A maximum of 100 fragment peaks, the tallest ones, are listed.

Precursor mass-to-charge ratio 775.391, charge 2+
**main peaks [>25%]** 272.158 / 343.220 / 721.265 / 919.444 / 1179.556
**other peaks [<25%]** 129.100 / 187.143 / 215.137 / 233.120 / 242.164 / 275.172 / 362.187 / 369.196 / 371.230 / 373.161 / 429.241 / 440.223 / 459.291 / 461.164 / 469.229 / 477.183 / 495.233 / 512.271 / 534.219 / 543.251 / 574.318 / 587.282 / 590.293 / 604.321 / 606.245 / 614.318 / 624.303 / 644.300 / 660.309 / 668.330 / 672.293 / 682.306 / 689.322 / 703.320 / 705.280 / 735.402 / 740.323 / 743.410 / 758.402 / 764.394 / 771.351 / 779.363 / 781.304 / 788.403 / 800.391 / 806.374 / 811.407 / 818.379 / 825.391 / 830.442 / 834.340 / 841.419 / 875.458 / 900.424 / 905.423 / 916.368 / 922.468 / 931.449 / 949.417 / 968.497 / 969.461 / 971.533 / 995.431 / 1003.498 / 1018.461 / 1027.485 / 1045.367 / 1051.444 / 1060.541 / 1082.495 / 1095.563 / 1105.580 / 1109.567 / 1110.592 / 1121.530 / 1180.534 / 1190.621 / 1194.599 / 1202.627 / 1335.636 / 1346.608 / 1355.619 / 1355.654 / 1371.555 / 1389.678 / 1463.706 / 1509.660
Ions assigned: 275.172 -> y3 +GAK | 459.291 -> y5 +IA | 574.318 -> y6 +D | 818.379 -> y8 +DE | 919.444 -> y9 +T | 1082.495 -> y10 +Y | 1179.556 -> y11 +P | 1335.636 -> y13 +GV | 668.330 -> y13++ | 215.137 -> b2 +TL | 272.158 -> b3 +G | 371.230 -> b4 +V | 800.391 -> y8-H2O | 187.143 -> a2 | 721.265 -> int. PYTDED
Top candidate: TLGVPYTDEDIAGAK - 99%
Modified residues: none; Formula: C68H108N16O25; Theoretical neutral mass: 1548.7672 Da; Backbone bonds with an ion: 9 of 14; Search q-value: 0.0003; Neutral mass: 1548.767 Da; Order taken from the database: T1-L2, D8-E9, I11-A12, G13-K15

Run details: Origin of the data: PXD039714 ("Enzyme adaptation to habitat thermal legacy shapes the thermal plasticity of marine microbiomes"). The sample: organism: marine sediment microbial community; material: marine sediment proteome. The proteins had been digested by trypsin. Instrument for these spectra: TripleTOF 5600.